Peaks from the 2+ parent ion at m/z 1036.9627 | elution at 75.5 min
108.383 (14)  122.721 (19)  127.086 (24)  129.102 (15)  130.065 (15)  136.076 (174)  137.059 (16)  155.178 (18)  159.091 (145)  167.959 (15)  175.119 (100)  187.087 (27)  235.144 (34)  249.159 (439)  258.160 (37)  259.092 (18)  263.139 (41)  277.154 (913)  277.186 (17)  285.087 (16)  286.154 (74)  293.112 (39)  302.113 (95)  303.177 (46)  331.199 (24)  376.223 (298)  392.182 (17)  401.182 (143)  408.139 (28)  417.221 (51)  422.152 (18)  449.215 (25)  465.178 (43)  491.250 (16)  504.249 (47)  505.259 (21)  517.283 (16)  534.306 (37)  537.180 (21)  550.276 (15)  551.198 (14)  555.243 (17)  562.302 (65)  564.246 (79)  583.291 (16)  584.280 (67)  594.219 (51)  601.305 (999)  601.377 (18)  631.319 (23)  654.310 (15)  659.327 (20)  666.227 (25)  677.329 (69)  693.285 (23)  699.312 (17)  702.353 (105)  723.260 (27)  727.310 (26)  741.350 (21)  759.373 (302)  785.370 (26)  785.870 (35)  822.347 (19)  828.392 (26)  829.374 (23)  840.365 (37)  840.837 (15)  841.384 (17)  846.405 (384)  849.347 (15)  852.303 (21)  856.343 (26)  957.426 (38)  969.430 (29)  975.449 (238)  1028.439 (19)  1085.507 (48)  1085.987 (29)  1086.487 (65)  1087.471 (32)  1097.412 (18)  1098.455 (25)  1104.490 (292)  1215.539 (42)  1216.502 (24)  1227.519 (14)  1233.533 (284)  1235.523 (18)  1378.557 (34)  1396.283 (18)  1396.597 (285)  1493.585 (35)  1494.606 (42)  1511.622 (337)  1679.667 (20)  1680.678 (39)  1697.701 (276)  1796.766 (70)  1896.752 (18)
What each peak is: y1 = 175.12 | y2 = 303.18 | y3 = 417.22 | y4 = 504.25 | y5 = 601.31 | y6 = 702.35 | y7 = 759.37 | y8 = 846.41 | y9 = 975.45 | y10 = 1104.49 | y11 = 1233.53 | y12 = 1396.60 | y13 = 1511.62 | y14 = 1697.70 | y14++ = 849.35 | y15 = 1796.77 | b2 = 277.15 | b3 = 376.22 | b4 = 562.30 | b5 = 677.33 | b7 = 969.43 | b9 = 1227.52 | y2-NH3 = 286.15 | y5-H2O = 583.29 | y5-NH3 = 584.28 | y8-H2O = 828.39 | y8-NH3 = 829.37 | y10-H2O = 1086.49 | y10-NH3 = 1087.47 | y11-NH3 = 1216.50 | y13-NH3 = 1494.61 | y14-NH3 = 1680.68 | y14-NH3++ = 840.84 | a2 = 249.16 | a4 = 534.31 | int(YV-CO) = 235.14 | int(EE) = 259.09 | int(YV) = 263.14 | int(YE) = 293.11 | int(WD) = 302.11 | int(VWD) = 401.18 | int(DYE) = 408.14 | int(YEE) = 422.15 | int(YVW) = 449.22 | int(WDY) = 465.18 | int(DYEE) = 537.18 | int(YEEE) = 551.20 | int(YVWD) = 564.25 | int(WDYE) = 594.22 | immonium Y = 136.08 | immonium W = 159.09
Best hit: IYVWDYEEESGTPSNQR 99%
PTMs: none
Chemical formula: C91H129N23O33
Mass error: -0.7 ppm
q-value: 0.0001
Residues the ladder does not order: I1-Y2

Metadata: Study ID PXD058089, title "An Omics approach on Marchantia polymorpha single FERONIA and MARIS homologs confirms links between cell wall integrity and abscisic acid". The sample comes from Marchantia polymorpha. Experimental condition: run type: fraction series; material: thallus with rhizoids; pooled conditions: Tak-1, Tak-2, Mpfer-1, Mpmri-1; extract: strong cation exchange fractionation; fraction: SCX fraction 7. Enzymatic digestion was performed using trypsin. Setup: Q Exactive Plus, HCD.